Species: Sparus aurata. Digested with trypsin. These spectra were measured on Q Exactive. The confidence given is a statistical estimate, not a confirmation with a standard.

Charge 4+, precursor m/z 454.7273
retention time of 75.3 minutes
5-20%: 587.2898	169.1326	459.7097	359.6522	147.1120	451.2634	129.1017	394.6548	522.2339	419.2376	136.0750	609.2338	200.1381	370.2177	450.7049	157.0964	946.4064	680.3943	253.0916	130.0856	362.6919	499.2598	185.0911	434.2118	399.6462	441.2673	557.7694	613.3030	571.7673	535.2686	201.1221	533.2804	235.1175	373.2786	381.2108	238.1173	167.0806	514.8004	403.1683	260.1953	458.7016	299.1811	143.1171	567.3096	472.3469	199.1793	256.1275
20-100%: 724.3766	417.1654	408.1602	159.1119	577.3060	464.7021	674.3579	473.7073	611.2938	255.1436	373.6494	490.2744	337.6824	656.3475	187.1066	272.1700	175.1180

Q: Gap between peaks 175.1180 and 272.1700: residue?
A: It works out to 97.0520, which fits proline (P) (residue mass 97.0528).

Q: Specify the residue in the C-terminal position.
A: The residue is arginine (R).

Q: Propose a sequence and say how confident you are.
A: HDNQNHSLPVPSAFPR
Assignment confidence: 0.99

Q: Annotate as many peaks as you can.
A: 417.17 (b7++), 408.16 (b7-H2O++), 577.31 (y5), 464.70 (b8-H2O++), 674.36 (y6), 473.71 (b8++), 611.29 (b11-H2O++), 255.14 (y2-NH3), 373.65 (b6++), 490.27 (y4), 337.68 (y6++), 656.35 (y6-H2O), 272.17 (y2), 175.12 (y1), 522.23 (b9++), 419.24 (y3), 609.23 (b5), 157.10 (int(PS-CO)), 946.41 (b8), 253.09 (b2), 185.09 (int(PS)), 571.77 (b10++), 201.12 (int(SL)), 381.21 (int(PVPS)), 238.12 (int(PSA-H2O)), 167.08 (int(PS-H2O)), 256.13 (int(PSA))

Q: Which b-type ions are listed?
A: b2, b5, b6, b7, b8, b9 and b10.

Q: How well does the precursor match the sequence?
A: That is an error of -0.6 ppm, since the calculated m/z is 454.7276.

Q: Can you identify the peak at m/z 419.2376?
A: Ion y3 is the peak at m/z 419.2376: the last 3 residues (FPR), charge 1+.